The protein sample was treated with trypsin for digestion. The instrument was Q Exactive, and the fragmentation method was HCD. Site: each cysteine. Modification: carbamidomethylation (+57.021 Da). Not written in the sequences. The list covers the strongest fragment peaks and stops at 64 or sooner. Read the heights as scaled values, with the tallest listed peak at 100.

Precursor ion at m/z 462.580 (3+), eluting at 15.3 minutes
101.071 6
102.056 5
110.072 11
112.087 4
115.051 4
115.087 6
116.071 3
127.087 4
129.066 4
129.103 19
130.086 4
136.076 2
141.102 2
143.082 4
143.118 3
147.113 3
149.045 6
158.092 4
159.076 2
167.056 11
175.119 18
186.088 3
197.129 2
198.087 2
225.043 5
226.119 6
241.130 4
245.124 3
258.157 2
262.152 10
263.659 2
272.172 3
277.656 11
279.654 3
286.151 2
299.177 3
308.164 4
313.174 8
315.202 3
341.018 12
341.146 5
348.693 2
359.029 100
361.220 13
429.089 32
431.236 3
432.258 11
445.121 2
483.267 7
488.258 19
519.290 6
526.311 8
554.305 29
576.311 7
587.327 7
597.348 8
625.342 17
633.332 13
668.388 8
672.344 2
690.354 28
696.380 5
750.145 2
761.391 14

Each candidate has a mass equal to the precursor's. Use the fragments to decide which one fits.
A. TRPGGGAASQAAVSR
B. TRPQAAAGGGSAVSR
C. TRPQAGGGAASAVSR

Option B: TRPQAAAGGGSAVSR. b and y ion matches: 5 for A, 17 for B and 9 for C.

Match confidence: 99%
Annotation:
| m/z | ion |
|---|---|
| 101.07 | imm(Q) |
| 112.09 | imm(R-NH3) |
| 158.09 | y_1-NH3+ |
| 175.12 | y_1+ |
| 186.09 | internal AGG |
| 241.13 | b_2-NH3+ |
| 245.12 | y_2-NH3+ |
| 258.16 | b_2+ |
| 262.15 | y_2+ |
| 277.66 | b_5++ |
| 279.65 | y_6-H2O++ |
| 308.16 | y_7-H2O++ |
| 313.17 | b_6++ |
| 348.69 | b_7++ |
| 361.22 | y_3+ |
| 432.26 | y_4+ |
| 483.27 | b_4+ |
| 519.29 | y_5+ |
| 526.31 | a_5+ |
| 554.31 | b_5+ |
| 576.31 | y_6+ |
| 597.35 | a_6+ |
| 625.34 | b_6+ |
| 633.33 | y_7+ |
| 668.39 | a_7+ |
| 672.34 | y_8-H2O+ |
| 690.35 | y_8+ |
| 696.38 | b_7+ |
| 761.39 | y_9+ |